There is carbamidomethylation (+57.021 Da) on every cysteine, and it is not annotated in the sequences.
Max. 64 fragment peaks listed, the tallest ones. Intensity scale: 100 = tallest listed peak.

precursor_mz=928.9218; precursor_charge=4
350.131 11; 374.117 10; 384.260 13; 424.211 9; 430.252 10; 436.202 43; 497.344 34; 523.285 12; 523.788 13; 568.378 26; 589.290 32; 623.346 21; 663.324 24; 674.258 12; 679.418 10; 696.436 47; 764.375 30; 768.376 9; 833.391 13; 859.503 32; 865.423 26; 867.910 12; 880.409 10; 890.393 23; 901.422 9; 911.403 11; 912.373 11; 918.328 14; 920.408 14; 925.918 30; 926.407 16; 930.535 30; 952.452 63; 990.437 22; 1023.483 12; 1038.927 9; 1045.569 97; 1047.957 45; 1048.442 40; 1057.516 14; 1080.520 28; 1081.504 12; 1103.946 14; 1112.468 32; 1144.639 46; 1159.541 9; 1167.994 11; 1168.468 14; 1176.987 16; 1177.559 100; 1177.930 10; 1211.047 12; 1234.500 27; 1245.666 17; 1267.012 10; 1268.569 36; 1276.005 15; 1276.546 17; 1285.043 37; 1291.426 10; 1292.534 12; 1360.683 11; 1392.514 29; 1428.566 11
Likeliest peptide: KAALLAQYADVTDEEDEADEKDDPGASTTNISSDK [high]
Molecular formula: C153H242N40O67; Theoretical neutral mass: 3711.6759 Da; Precursor error: -4.8 ppm; Explained intensity: 79%; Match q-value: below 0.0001; Source protein: Coiled-coil domain-containing protein 43 (Ccdc43, A0A9J7JQA0); Species: Cricetulus griseus; Neutral mass: 3711.658 Da; Order taken from the database: K1-L4, D19-E20, K21-D22, N30-I31, S32-K35
Assignments:
* 350.13 = internal YAD
* 374.12 = internal DEE
* 384.26 = b4
* 424.21 = y8-H2O 2+
* 430.25 = b8 2+
* 436.20 = y4
* 497.34 = b5
* 523.29 = b10 2+
* 523.79 = b10 2+ 13C
* 568.38 = b6
* 589.29 = y12 2+
* 623.35 = b12 2+
* 663.32 = y6
* 679.42 = b7-NH3
* 696.44 = b7
* 764.38 = y7
* 768.38 = y15 2+
* 859.50 = b8
* 865.42 = y8
* 890.39 = y17 2+
* 925.92 = y18 2+
* 930.54 = b9
* 952.45 = y9
* 990.44 = y19 2+
* 1023.48 = y10
* 1038.93 = y20-H2O 2+
* 1045.57 = b10
* 1047.96 = y20 2+
* 1080.52 = y11
* 1103.95 = y21-NH3 2+
* 1112.47 = y21 2+
* 1144.64 = b11
* 1159.54 = y12-H2O
* 1167.99 = y22-H2O 2+
* 1168.47 = y22-NH3 2+
* 1176.99 = y22 2+
* 1177.56 = y12
* 1211.05 = b22 2+
* 1234.50 = y23 2+
* 1245.67 = b12
* 1268.57 = b23 2+
* 1276.01 = y24-H2O 2+
* 1285.04 = y24 2+

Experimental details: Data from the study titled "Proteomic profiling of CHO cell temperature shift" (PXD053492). Biological source: Cricetulus griseus. Experimental condition: strain: CHO-K1 (monoclonal antibody producing); material: cells; medium: SFM-II; treatment: 37 °C (no shift). Digestion protease: trypsin. The peptide ions were fragmented by HCD; the mass spectrometer was Orbitrap Eclipse.